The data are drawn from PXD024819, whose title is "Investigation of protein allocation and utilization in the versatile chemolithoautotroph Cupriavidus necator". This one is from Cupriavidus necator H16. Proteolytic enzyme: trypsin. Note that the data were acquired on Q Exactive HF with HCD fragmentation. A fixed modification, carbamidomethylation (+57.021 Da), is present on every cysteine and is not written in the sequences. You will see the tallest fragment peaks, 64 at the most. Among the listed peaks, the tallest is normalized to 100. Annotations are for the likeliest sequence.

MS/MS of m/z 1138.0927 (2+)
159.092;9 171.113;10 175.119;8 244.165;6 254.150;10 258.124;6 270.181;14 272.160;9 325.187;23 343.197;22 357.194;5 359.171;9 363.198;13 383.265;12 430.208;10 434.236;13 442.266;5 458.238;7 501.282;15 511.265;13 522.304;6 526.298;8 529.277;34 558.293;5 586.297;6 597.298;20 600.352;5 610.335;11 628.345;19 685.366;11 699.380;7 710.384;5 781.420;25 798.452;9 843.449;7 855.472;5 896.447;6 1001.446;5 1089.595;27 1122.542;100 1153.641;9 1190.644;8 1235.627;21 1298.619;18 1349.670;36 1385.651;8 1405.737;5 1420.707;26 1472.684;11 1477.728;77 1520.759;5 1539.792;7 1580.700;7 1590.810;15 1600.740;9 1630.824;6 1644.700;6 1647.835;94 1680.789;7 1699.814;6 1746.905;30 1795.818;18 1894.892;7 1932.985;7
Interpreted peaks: 175.119 -> y1 | 363.198 -> y3 | 434.236 -> y4 | 597.298 -> y5 | 710.384 -> y6 | 781.420 -> y7 | 896.447 -> y8 | 1122.542 -> y10 | 1235.627 -> y11 | 1349.670 -> y12 | 1420.707 -> y13 | 1477.728 -> y14 | 1590.810 -> y15 | 1647.835 -> y16 | 1746.905 -> y17 | 1932.985 -> y18 | 171.113 -> b2 | 272.160 -> b3 | 343.197 -> b4 | 529.277 -> b5 | 628.345 -> b6 | 685.366 -> b7 | 798.452 -> b8 | 855.472 -> b9 | 1153.641 -> b12 | 254.150 -> b3-H2O | 325.187 -> b4-H2O | 511.265 -> b5-H2O | 610.335 -> b6-H2O | 244.165 -> a3 | 501.282 -> a5 | 600.352 -> a6 | 258.124 -> int. AW | 270.181 -> int. VGL | 357.194 -> int. AWV | 359.171 -> int. TAW | 458.238 -> int. VTAW | 159.092 -> immonium W
Best hit: AVTAWVGLGANLPEDAIYASTR
Assignment confidence: 0.99
Formula: C102H159N27O32; Share of listed intensity explained: 77%; Protein: DUF1254 domain-containing protein (H16_B1582, Q0K0V5); Position in protein: 333-354; Neutral mass: 2274.171 Da; Residues whose order the peaks leave open: A1-V2, P13-E14, S20-T21